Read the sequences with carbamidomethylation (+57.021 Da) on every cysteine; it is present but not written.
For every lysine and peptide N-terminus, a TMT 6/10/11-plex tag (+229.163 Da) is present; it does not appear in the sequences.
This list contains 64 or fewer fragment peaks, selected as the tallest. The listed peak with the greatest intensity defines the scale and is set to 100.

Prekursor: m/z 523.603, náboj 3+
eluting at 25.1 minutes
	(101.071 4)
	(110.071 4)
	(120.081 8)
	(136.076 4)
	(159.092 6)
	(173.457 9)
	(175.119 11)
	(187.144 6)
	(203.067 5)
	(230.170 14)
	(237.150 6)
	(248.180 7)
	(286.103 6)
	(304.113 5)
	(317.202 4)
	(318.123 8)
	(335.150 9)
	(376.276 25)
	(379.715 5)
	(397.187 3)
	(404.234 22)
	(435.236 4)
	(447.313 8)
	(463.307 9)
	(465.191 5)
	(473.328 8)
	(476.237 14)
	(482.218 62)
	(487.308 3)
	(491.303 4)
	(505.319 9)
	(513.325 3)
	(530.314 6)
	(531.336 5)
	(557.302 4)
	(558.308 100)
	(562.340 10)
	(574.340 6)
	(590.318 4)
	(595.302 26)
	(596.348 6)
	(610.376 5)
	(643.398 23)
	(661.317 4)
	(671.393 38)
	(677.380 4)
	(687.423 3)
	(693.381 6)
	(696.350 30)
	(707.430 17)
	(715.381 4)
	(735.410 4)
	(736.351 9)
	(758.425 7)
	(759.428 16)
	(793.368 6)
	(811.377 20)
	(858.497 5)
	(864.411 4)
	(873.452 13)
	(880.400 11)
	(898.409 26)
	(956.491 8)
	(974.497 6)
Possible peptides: {"SSPGLSDTIFCR": 0.99}
Mods: only the fixed ones; Molecular formula: C64[13C]4H110N17[15N]O22S; Share of listed intensity explained: 65%; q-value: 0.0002; From protein: Ubiquitin carboxyl-terminal hydrolase MINDY-3 (MINDY3, Q9H8M7); Protein's organism: Homo sapiens; Order taken from the database: P3-G4
Annotated peaks:
* 120.081 = imm. F
* 175.119 = y1
* 203.067 = internal-SD
* 230.170 = tag ion
* 286.103 = internal-SDT-H2O
* 304.113 = internal-SDT
* 317.202 = b1
* 318.123 = y2-NH3
* 335.150 = y2
* 397.187 = y6-H2O^2+
* 404.234 = b2
* 465.191 = y3-NH3
* 482.218 = y3
* 530.314 = a4
* 558.308 = b4
* 595.302 = y4
* 643.398 = a5
* 671.393 = b5
* 696.350 = y5
* 758.425 = b6
* 793.368 = y6-H2O
* 811.377 = y6
* 873.452 = b7
* 880.400 = y7-H2O
* 898.409 = y7
* 956.491 = b8-H2O
* 974.497 = b8
Probable second peptide in the scan: DMPYQPFSK, charge 3, m/z 524.28; its peaks: y1 376.276, y2 463.307, b2 476.237, y3 610.376, y4 707.430, b4 736.351, b5 864.411

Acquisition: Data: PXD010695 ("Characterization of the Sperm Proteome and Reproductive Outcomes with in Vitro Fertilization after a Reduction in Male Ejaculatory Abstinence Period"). Species of origin: Homo sapiens. Sample details: material: sperm from semen; clinical group: normal. Peptides were produced with trypsin as the protease. Which instrument and fragmentation? Orbitrap Fusion and HCD.